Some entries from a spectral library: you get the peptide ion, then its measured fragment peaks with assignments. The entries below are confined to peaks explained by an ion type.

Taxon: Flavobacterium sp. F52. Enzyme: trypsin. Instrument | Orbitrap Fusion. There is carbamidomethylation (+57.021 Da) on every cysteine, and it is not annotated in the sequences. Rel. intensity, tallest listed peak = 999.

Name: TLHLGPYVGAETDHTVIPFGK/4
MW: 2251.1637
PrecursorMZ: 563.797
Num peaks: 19
302.150 75 internal PFG
334.187 100 b3-H2O+
352.197 195 b3+
448.253 886 y4+
465.279 168 b4+
522.300 638 b5+
548.790 216 y10-H2O++
613.312 102 y11-H2O++
619.353 158 b6+
622.314 172 y11++
657.833 117 y12++
677.341 120 y13-H2O++
686.348 999 y13++
735.875 84 y14++
736.383 94 y14++ isotope
754.416 344 a7+
761.452 189 y7+
782.417 880 b7+
898.512 68 y8+
Estimated confidence: 99%

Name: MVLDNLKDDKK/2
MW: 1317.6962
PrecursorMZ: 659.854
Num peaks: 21
275.208 387 y2+
430.745 187 y7++
456.240 112 b8-H2O++
479.741 146 y8-NH3++
487.246 96 y4-H2O+
505.261 239 y4+
544.799 927 y9++
585.333 98 y10-H2O++
585.827 105 y10-NH3++
594.332 501 y10++
633.355 543 y5+
650.848 251 prec-H2O++
651.346 625 prec-NH3++
746.436 115 y6+
814.437 134 b7+
860.487 157 y7+
929.472 90 b8+
958.477 98 y8-NH3+
975.513 598 y8+
1044.498 321 b9+
1088.592 999 y9+
Estimated confidence: 99%

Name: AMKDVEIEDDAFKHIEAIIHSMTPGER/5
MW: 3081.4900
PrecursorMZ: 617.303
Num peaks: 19
446.207 312 b4+
448.707 180 y8-H2O++
457.709 284 y8++
458.237 294 y4+
514.260 213 y9++
517.280 268 a5+
545.273 187 b5+
559.281 258 y5+
646.335 237 y17+++
670.826 172 y12++
674.315 999 b6+
690.318 819 y6+
723.021 310 y19+++
766.031 481 y20+++
777.354 570 y7+
787.382 172 y14-NH3++
795.906 648 y14++
914.410 224 y8+
1028.489 166 b18++
Estimated confidence: 99%

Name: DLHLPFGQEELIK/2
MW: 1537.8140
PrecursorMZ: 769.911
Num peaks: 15
348.166 79 b3-H2O+
366.175 999 b3+
373.279 48 y3+
451.265 72 a4+
479.261 847 b4+
502.320 57 y4+
583.777 57 b10++
655.859 117 y11++
712.398 79 y12++
712.898 123 y12++ isotope
761.402 70 prec-NH3++
762.398 111 b7-H2O+
1060.564 964 y9+
1173.644 69 y10+
1174.654 76 y10+ isotope
Estimated confidence: 99%